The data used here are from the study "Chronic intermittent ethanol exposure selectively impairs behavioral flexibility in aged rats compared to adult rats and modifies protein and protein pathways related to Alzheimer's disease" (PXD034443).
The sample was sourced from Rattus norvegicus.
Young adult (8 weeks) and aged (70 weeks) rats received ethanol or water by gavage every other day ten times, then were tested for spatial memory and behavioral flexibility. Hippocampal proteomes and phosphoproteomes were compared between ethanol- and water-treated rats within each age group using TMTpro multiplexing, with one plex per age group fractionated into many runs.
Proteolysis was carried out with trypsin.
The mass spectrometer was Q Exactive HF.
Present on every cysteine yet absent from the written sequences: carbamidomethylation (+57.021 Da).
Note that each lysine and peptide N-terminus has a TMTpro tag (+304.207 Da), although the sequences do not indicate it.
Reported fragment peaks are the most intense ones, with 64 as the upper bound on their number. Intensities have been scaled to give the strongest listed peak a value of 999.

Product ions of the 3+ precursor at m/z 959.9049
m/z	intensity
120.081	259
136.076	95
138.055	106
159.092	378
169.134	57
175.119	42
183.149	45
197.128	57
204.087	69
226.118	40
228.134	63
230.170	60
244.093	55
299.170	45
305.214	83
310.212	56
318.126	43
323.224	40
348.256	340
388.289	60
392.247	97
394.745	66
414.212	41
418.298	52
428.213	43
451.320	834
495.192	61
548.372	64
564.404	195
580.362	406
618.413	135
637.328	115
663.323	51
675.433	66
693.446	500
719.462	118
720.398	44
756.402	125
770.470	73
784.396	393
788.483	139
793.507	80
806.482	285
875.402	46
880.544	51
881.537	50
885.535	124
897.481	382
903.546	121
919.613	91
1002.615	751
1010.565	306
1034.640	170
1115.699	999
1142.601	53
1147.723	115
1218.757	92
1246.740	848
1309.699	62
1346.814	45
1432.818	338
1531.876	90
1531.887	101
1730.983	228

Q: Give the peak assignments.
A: y1 +K (451.320), y2 +E (580.362), y3 +L (693.446), y5 +LI (919.613), y6 +D (1034.640), y7 +L (1147.723), y8 +A (1218.757), y9 +Q (1346.814), b1 +L (418.298), b3 +TV (618.413), b4 +T (719.462), b6 +SP (903.546), b7 +V (1002.615), b8 +L (1115.699), b9 +M (1246.740), b10 +W (1432.818), b11 +V (1531.887), b13 +QA (1730.983), y3-18 (675.433), b5-18 (788.483), b6-18 (885.535), internal-PV-28 (169.134), internal-PV (197.128), internal-VQ (228.134), internal-VQA (299.170), internal-PVL (310.212), internal-MW (318.126), internal-WVQ (414.212), internal-QALD (428.213), immonium W (159.092), tag ion (305.214)

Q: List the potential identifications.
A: LTVTSPVLMWVQALDLILEK
ID confidence: almost certain

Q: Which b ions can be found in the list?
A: b1, b3, b4, b6, b7, b8, b9, b10, b11 and b13.

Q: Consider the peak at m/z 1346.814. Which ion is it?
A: The ion observed at m/z 1346.814 is y9. It represents the last 9 residues (QALDLILEK), charge 1+.

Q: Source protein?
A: Xylulose kinase (Xylb, Q3MIF4), residues 59 to 78.

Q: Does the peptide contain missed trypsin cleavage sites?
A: No.